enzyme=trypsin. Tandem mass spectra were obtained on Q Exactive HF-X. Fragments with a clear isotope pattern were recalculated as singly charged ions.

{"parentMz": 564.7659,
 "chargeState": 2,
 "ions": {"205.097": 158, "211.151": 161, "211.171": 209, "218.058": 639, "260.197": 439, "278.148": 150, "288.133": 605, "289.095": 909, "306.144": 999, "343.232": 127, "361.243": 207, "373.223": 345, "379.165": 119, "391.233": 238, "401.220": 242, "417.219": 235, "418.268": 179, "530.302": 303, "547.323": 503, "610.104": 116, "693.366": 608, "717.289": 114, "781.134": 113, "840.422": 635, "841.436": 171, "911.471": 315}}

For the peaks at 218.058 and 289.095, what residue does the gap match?
The residue matching the gap of 71.037 is alanine (A), residue mass 71.037.

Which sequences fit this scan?
C[Carbamidomethyl]GAFYINQR
Posterior probability: 99%

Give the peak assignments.
218.058 (b2+), 289.095 (b3+), 417.219 (y3+), 530.302 (y4+), 693.366 (y5+), 911.471 (y7+)

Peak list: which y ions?
y3, y4, y5 and y7.